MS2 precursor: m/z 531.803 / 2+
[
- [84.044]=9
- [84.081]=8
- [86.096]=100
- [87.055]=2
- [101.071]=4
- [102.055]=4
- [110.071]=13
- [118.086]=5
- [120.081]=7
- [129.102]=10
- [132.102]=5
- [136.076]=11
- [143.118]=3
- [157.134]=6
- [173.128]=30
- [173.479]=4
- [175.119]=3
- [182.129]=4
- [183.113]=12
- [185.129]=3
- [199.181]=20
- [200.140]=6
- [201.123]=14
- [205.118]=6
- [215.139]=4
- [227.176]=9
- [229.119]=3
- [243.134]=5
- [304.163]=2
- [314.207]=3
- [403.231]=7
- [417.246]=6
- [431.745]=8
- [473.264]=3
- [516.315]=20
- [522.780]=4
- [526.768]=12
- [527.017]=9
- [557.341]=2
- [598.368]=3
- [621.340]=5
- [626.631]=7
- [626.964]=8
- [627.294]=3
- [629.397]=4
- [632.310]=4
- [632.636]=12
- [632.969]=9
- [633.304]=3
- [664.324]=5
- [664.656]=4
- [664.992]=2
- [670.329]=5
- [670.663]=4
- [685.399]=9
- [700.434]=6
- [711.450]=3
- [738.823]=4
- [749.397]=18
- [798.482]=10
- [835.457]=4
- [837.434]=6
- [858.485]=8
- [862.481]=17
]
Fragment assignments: 118.086: y1 +V; 205.118: y2 +S; 621.340: y5 +RLM(+15.99); 749.397: y6 +Q; 862.481: y7 +I; 431.745: y7(2+); 201.123: b2 +SL; 314.207: b3 +I; 598.368: b5 +QR; 711.450: b6 +L; 858.485: b7 +M(+15.99); 473.264: b8(2+) +S; 557.341: y5-CH4SO; 685.399: y6-CH4SO; 798.482: y7-CH4SO; 183.113: b2-H2O; 173.128: a2; 199.181: int LI-CO; 227.176: int LI; 84.044: Imm-Q-NH3; 86.096: Imm-L/I; 101.071: Imm-Q
Rank 1: SLIQRLM(+15.99)SV
Conf.: near certain, 99%
Mods: oxidation on M7 | Monoisotopic mass: 1061.5903 Da | Bonds covered: 7 of 8 | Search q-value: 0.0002 | Precursor neutral mass: 1061.591 Da

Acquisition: Source species: Homo sapiens. Recorded for this sample: run type: fraction series; strain: SK-N-MC expressing HLA-A*02:01; material: cells; health: Ewing sarcoma; treatment: interferon gamma; dose: 100 IU/mL; time: 24 h; extract: HLA class I peptides (bb7.2 immunoprecipitation); fraction: 1. Enzyme: none (no digestion step). Spectra were recorded on Orbitrap Fusion using HCD fragmentation.